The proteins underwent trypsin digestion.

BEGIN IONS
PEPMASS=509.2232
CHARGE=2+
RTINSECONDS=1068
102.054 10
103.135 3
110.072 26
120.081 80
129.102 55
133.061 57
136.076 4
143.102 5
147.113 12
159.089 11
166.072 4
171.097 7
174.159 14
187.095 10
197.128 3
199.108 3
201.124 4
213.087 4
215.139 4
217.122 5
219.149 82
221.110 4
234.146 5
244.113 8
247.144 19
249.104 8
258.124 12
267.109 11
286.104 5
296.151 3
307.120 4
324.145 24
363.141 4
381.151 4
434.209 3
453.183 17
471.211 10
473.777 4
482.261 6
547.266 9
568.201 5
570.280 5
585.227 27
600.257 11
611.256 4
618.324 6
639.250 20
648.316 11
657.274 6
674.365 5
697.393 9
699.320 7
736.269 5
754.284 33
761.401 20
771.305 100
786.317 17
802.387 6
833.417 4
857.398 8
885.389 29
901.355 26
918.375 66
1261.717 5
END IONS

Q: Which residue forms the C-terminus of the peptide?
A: Asparagine, symbol N.

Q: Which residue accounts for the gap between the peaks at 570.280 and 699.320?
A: The gap is 129.040, which matches glutamate (E), residue mass 129.043.

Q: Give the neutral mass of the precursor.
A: A neutral mass of 1016.432 Da follows from (m/z − 1.00728) × 2.

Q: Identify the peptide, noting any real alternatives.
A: VFWHEGEN
Confidence in the match: high
Also possible: none found

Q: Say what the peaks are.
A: y6 at 771.305; a2 at 219.149; imm F at 120.081; y7 at 918.375; y1 at 133.061; y6-NH3 at 754.284; b7 at 885.389; y5 at 585.227; y7-NH3 at 901.355; imm H at 110.072; internal-WH at 324.145; b2 at 247.144; internal-FWHE at 600.257; imm W at 159.089; internal-HE at 267.109; internal-FWH at 471.211; imm E at 102.054; a7 at 857.398; b5 at 699.320; b4 at 570.280; y5-NH3 at 568.201; internal-WH-CO at 296.151

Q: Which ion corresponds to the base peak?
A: The peak at m/z 771.305 belongs to y6, i.e. the last 6 residues (WHEGEN), charge 1+.

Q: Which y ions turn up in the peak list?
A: y1, y5, y6 and y7.

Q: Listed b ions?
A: b2, b4, b5 and b7.